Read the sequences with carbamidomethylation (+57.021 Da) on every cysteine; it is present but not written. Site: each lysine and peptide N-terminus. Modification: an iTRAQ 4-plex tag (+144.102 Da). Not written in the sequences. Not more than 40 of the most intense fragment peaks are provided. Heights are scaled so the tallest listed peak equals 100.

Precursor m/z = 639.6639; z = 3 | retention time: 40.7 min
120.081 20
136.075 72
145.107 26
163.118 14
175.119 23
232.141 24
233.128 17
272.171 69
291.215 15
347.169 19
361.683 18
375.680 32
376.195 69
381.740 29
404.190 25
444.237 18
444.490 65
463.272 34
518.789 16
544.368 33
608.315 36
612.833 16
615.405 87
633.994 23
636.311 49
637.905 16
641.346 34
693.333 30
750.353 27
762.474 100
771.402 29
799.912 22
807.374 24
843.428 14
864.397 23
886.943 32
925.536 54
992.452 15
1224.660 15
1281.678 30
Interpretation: SSGPYGGGGQYFAKPR - 0.99
Modifications: only the fixed ones | Elemental formula: C81[13C]6H129N23[15N]2O24 | Share of listed intensity explained: 79% | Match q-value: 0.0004 | Protein match: Heterogeneous nuclear ribonucleoprotein A1 (HNRNPA1, P09651) | Residues: 337-352 | Measured neutral mass: 1915.970 Da | Residues the ladder does not order: P4-Y5
Peak annotations: 120.081 = immonium F; 136.075 = immonium Y; 145.107 = whole tag; 175.119 = y1; 232.141 = b1; 272.171 = y2; 376.195 = b3; 381.740 = y5 2+; 463.272 = y6 2+; 518.789 = y7-NH3 2+; 544.368 = y3; 608.315 = a5; 612.833 = y10 2+; 615.405 = y4; 633.994 = precursor-NH3 3+; 636.311 = b5; 641.346 = y11 2+; 693.333 = b6; 750.353 = b7; 762.474 = y5; 771.402 = y13 2+; 799.912 = y14 2+; 807.374 = b8; 843.428 = y15 2+; 864.397 = b9; 925.536 = y6; 992.452 = b10; 1224.660 = y10; 1281.678 = y11

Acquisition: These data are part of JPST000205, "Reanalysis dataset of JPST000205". Taxonomy: Homo sapiens. Sample conditions: strain: HCT116; material: cells; health: colorectal cancer; itraq mix: metastatic clone (116, 117) vs non-metastatic parent clone (114, 115). Protease used: trypsin. Note that the instrument was LTQ Orbitrap Velos.